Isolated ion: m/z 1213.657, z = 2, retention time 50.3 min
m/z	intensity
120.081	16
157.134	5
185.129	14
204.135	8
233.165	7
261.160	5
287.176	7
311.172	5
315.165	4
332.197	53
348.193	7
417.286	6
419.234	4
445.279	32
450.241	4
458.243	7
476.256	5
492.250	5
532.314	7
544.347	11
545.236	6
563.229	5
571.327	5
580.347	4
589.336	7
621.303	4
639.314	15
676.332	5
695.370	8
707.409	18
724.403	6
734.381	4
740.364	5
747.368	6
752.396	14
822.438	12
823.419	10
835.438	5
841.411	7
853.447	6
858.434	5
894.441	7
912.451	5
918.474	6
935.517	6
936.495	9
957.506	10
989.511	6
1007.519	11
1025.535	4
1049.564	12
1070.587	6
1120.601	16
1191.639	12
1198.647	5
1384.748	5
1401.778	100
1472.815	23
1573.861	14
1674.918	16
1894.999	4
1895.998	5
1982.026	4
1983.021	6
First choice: AIFISGYTTAPLAANLDYVLQGK
Estimated confidence: 99%
Other candidates: nothing close
Bond coverage: 18 of 22
Protein: Na(+)-translocating NADH-quinone reductase subunit A (nqrA, F0RB65)
Position in protein: 149-171
Protein's organism: Cellulophaga lytica
Observed mass: 2425.299 Da
Marked peaks: 1401.778 y13; 332.197 b3; 445.279 b4; 1472.815 y14; 707.409 y6; 1120.601 y10; 120.081 immonium F; 1674.918 y16; 752.396 b7; 185.129 b2; 1573.861 y15; 1049.564 y9; 1191.639 y11; 822.438 y7; 1007.519 b10-H2O; 544.347 y5; 204.135 y2; 589.336 b6; 532.314 b5; 233.165 internal IF-CO; 348.193 internal FIS; 935.517 y8; 1983.021 b19 M+1; 417.286 a4; 724.403 a7; 853.447 b8; 261.160 internal IF; 1384.748 y13-NH3; 157.134 a2; 835.438 b8-H2O; 1895.998 y18 M+1; 571.327 b6-H2O; 1982.026 b19; 1025.535 b10; 580.347 internal PLAANL; 1894.999 y18; 315.165 y3-NH3

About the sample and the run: Species in the dataset: Cellulophaga lytica and Pseudosulfitobacter pseudonitzschiae. Sample conditions: material: cells from agar colonies; medium: RMAR agar (1.2% agar). The digest was prepared with trypsin. The mass spectrometer used was Orbitrap Exploris 480, with HCD as the fragmentation method.